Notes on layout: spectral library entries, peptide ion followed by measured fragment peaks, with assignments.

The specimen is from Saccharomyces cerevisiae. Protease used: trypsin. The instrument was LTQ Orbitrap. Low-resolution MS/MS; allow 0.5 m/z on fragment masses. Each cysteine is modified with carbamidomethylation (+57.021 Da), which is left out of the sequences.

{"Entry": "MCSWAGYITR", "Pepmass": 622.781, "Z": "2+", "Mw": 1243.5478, "Mz": [275.2,276.3,288.1,292.2,379.4,389.4,431.3,468.3,505.1,519.4,537.4,547.1,548.3,550.6,552.5,557.5,565.1,568.4,576.4,577.5,578.6,579.9,581.1,586.4,587.5,589.7,590.4,591.3,594.5,595.5,596.3,597.2,599.0,600.0,601.1,602.2,602.9,603.7,604.5,605.4,606.1,606.9,607.6,608.5,609.5,610.6,611.6,612.4,613.2,614.0,635.7,671.4,674.1,675.4,680.5,720.6,838.2,856.3,866.4,935.5,953.5,969.2,1038.8,1113.6], "RelativeIntensity": [39,55,30,228,54,137,33,166,42,30,39,106,36,44,73,107,47,123,36,70,50,31,35,60,70,32,54,57,36,56,35,37,98,167,120,120,32,67,304,151,73,61,79,120,634,181,111,120,300,262,29,30,35,44,470,29,47,47,242,131,1000,48,31,82], "ion": ["","y2","","b2","","y3","","y8-H2O 2+","","","","b4-H2O","b4-H2O 13C","","y4","y9 2+","","","","","","","","","","","","y5-H2O","","","","","","","","","","","","","","","","","y5","y5 13C","","","","","","","","","y6","","","b7","y7","y8-H2O","y8","","","y9"]}
P(correct): 0.99

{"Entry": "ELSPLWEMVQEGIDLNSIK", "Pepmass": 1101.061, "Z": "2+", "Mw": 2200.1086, "Mz": [461.3,522.2,526.3,574.4,689.4,690.5,708.5,726.5,756.3,802.5,803.2,837.3,842.8,855.5,859.6,860.6,928.0,936.7,968.4,970.6,971.6,972.8,980.2,986.5,988.6,989.6,1013.4,1057.6,1067.4,1074.8,1079.3,1080.7,1081.6,1082.9,1083.8,1084.8,1085.6,1086.4,1116.6,1183.6,1195.5,1213.6,1215.7,1216.9,1324.6,1342.5,1346.8,1347.9,1399.7,1458.8,1475.8,1476.9,1494.7,1512.6,1513.7,1627.6,1661.8,1662.9,1722.4,1740.6,1741.6,1836.8,1854.7,1923.6], "RelativeIntensity": [172,64,57,207,629,45,147,122,73,128,43,159,48,57,685,91,156,1000,155,115,66,54,275,130,485,47,68,86,352,68,56,77,63,383,216,87,319,56,110,58,58,255,339,54,242,315,482,59,103,51,500,85,271,372,76,110,196,73,48,169,42,46,152,50], "ion": ["y4","b5-H2O","","y5","y6","y6 13C","b6-H2O","b6","","y7","","b7-H2O","","b7","y8","y8 13C","","y16 2+","b8-H2O","y9-H2O","","","y17 2+","b8","y9","y9 13C","","a9","","","","","","","","","b9","b9 13C","y10","","b10-H2O","b10","y11","","b11-H2O","b11","y12","y12 13C","b12","y13-NH3","y13","y13 13C","b13-H2O","b13","b13 13C","","y14","y14 13C","","","","b16-H2O","",""]}
P(correct): 0.99